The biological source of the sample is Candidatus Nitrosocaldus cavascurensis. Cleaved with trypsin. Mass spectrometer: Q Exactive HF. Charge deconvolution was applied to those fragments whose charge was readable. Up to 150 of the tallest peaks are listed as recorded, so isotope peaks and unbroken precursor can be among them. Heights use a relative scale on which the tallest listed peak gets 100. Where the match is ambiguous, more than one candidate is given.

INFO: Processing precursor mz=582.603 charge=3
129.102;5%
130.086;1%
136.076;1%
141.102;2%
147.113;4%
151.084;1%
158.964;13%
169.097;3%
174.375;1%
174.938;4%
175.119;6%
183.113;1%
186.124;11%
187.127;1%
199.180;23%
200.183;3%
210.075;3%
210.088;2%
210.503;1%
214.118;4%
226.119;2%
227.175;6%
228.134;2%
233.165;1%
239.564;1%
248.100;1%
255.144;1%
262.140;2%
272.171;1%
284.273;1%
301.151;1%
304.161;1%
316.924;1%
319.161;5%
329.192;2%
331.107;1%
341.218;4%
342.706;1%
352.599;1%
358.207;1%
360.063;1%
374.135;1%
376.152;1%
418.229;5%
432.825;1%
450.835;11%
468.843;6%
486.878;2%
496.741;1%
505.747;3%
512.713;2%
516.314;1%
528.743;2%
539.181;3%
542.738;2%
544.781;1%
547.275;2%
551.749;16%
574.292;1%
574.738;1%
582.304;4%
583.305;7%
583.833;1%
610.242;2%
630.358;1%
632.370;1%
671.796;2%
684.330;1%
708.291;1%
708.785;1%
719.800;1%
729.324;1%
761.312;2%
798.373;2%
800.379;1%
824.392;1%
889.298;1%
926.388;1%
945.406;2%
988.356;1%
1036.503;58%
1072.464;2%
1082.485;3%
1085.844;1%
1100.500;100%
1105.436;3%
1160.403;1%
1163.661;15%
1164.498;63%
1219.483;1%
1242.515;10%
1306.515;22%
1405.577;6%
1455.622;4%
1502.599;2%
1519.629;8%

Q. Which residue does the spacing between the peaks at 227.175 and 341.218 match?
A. Gap: 114.043 | Match: asparagine (N) | Residue mass: 114.043

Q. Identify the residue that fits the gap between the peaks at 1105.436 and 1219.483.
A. Peak-to-peak difference 114.047; matches asparagine (N), residue mass 114.043.

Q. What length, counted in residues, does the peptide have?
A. It contains 15 residues.

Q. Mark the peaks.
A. y(1)-H2O = 129.10, y(1)-NH3 = 130.09, y(1) = 147.11, a(2) = 199.18, a(2) isotope = 200.18, b(2) = 227.18, y(2) = 262.14, y(3)-H2O = 301.15, y(3) = 319.16, b(3) = 341.22, y(4) = 418.23, y(5) = 547.28, y(10)++ = 610.24, y(6) = 684.33, y(7) = 798.37, y(8) = 945.41, y(9) = 1105.44, y(10) = 1219.48, y(11)-CH4SO = 1242.52, y(11) = 1306.52, y(12) = 1405.58, y(13)-CH4SO = 1455.62, y(13)-NH3 = 1502.60, y(13) = 1519.63

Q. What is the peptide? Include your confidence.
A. LINVSNC[+57.0215]M[+15.9949]NHEVGDK [0.99]

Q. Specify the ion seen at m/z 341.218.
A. The peak at m/z 341.218 is assigned to b(3), which represents the first 3 residues (LIN), charge 1+.

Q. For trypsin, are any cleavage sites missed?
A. Missed sites: 0.

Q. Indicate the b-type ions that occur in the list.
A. b2 and b3.